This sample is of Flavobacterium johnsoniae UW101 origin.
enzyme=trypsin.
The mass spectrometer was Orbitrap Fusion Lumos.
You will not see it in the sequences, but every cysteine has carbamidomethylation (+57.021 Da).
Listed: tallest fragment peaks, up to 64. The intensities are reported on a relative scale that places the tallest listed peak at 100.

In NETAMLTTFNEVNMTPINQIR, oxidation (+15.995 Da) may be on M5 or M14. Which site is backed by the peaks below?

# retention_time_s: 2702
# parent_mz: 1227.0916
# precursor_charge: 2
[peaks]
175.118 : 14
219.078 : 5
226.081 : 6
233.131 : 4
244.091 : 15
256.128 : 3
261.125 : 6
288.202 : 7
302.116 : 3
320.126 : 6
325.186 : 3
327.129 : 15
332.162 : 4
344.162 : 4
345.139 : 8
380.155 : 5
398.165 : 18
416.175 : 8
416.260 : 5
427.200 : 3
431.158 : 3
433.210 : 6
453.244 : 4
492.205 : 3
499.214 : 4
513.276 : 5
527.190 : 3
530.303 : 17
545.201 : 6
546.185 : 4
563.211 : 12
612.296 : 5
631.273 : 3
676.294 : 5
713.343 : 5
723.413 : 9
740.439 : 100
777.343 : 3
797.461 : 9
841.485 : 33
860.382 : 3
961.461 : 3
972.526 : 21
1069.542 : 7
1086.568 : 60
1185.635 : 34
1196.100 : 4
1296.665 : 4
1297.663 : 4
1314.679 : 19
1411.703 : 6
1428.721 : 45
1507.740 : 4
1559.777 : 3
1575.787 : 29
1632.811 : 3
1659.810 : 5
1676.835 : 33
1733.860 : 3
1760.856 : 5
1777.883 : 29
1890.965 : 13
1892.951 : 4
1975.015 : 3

The site is M5: NETAM(+15.99)LTTFNEVNMTPINQIR. The assignment to M5 agrees with y9 at 1086.568, y10 at 1185.635 and y12 at 1428.721, while the assignment to M14 does not.

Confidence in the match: 99%
Identified fragments: 175.12 -> y1, 219.08 -> AM(+15.99) internal, 226.08 -> b2-H2O, 233.13 -> M(+15.99)L-CO internal, 244.09 -> b2, 261.13 -> M(+15.99)L internal, 288.20 -> y2, 302.12 -> TAM(+15.99)-H2O internal, 320.13 -> TAM(+15.99) internal, 325.19 -> PIN internal, 327.13 -> b3-H2O, 332.16 -> AM(+15.99)L internal, 345.14 -> b3, 398.17 -> b4-H2O, 416.18 -> b4, 416.26 -> y3, 433.21 -> TAM(+15.99)L internal, 453.24 -> PINQ internal, 492.21 -> TFNE internal, 499.21 -> b5-CH4SO, 513.28 -> y4-NH3, 530.30 -> y4, 545.20 -> b5-H2O, 546.19 -> b5-NH3, 563.21 -> b5, 612.30 -> b6-CH4SO, 676.29 -> b6, 713.34 -> b7-CH4SO, 723.41 -> y6-NH3, 740.44 -> y6, 777.34 -> b7, 841.49 -> y7, 860.38 -> b8-H2O, 961.46 -> b9-CH4SO, 972.53 -> y8, 1069.54 -> y9-NH3, 1086.57 -> y9, 1185.64 -> y10, 1296.67 -> y11-H2O, 1297.66 -> y11-NH3, 1314.68 -> y11, 1411.70 -> y12-NH3, 1428.72 -> y12, 1575.79 -> y13, 1659.81 -> y14-NH3, 1676.84 -> y14, 1760.86 -> y15-NH3, 1777.88 -> y15, 1890.97 -> y16